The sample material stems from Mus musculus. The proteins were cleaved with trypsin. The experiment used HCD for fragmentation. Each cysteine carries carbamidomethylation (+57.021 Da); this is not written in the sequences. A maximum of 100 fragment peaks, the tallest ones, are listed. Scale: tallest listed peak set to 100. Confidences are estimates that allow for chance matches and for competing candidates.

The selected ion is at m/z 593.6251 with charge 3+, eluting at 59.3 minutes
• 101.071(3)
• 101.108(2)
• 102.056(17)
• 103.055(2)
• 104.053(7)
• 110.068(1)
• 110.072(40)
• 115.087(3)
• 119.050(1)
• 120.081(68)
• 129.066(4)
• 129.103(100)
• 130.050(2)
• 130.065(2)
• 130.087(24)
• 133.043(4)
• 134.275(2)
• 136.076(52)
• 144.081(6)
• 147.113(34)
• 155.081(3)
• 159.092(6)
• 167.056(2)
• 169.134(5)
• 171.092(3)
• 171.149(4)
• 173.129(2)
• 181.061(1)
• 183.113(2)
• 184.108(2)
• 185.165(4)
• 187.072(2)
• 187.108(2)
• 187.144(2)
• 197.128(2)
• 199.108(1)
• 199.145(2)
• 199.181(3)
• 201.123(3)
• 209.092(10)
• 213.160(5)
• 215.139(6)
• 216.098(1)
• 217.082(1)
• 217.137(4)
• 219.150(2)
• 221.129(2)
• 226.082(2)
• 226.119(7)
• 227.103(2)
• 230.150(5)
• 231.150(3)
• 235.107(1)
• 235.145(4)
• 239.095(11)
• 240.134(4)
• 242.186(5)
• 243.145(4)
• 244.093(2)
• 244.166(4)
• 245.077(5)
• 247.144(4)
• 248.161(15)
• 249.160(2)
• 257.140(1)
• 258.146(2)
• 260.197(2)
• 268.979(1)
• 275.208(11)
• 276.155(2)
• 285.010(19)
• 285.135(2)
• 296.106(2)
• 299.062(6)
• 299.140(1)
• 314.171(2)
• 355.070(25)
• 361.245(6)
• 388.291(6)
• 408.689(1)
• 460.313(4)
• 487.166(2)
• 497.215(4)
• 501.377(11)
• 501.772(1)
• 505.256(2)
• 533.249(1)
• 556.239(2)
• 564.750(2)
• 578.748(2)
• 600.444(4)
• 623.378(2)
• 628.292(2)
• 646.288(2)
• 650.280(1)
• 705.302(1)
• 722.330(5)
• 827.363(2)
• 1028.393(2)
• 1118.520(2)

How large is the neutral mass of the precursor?
Result 1777.853 Da; calc: (m/z − 1.00728) × 3.

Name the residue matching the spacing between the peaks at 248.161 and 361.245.
Gap 113.084: leucine or isoleucine (L/I), residue mass 113.084.

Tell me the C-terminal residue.
K, lysine.

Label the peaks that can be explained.
147.11 y1 +K | 248.16 y2 +T | 361.25 y3 +L | 460.31 y4 +V | 623.38 y5 +Y | 1118.52 y9 | 628.29 y10(2+) +H | 497.22 b8(2+) | 578.75 b9(2+) +Y | 129.10 y1-18 | 130.09 y1-17 | 230.15 y2-18 | 408.69 b7-17(2+) | 101.11 a1 | 487.17 int(CYY) | 533.25 int(FTFH) | 110.07 immonium H | 120.08 immonium F | 133.04 immonium C(cam) | 136.08 immonium Y

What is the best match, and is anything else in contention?
KFTFHGDCYYVLTK (confident)

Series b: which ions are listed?
b8 and b9.

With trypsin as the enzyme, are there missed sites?
1 left uncut: after K1.

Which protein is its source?
Mucin-2 (Muc2, Q80Z19), residues 404 to 417.

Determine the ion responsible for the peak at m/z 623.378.
The annotation at m/z 623.378 is y5, which stands for the last 5 residues (YVLTK), charge 1+.